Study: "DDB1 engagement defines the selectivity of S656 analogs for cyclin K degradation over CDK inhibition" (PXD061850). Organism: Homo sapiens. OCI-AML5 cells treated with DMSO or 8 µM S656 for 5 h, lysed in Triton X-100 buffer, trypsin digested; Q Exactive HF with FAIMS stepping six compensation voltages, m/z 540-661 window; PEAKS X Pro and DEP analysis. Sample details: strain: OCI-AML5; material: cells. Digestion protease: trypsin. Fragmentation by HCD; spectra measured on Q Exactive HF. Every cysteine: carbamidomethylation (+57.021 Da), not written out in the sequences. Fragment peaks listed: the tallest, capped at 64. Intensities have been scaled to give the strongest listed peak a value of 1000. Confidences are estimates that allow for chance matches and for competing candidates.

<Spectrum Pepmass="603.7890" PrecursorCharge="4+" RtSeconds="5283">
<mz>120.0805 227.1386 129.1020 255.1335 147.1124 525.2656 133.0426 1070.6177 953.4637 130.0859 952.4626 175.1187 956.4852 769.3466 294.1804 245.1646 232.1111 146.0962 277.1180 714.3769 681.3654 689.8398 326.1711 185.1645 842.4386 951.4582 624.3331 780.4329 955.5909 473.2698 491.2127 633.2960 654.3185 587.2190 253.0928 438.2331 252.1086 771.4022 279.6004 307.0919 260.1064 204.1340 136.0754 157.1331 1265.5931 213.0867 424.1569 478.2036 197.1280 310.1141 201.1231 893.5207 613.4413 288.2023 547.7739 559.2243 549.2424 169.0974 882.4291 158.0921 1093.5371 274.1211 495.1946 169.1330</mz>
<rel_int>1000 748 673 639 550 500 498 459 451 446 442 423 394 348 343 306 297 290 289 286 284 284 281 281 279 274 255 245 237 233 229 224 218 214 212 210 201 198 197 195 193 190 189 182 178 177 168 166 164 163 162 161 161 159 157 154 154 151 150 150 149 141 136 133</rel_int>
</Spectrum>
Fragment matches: 147.1124 [y1], 294.1804 [y2], 438.2331 [y4], 525.2656 [y5], 624.3331 [y6], 771.4022 [y7], 842.4386 [y8], 956.4852 [y9], 1093.5371 [y10], 129.1020 [y1-H2O], 130.0859 [y1-NH3], 478.2036 [PENH internal], 549.2424 [PENHA internal], 120.0805 [imm(F)], 133.0426 [imm(C(cam))]
Candidates:
1) NPENHALCVLNGHNAFVSGSFK	probable
Mods: only the fixed ones | Theoretical neutral mass: 2411.1441 Da | Intensity explained: 32% | Source protein: General transcription factor 3C polypeptide 3 (GTF3C3, Q9Y5Q9) | Organism: Homo sapiens | Observed mass: 2411.127 Da | Residues the ladder does not order: N1-G12, G19-S20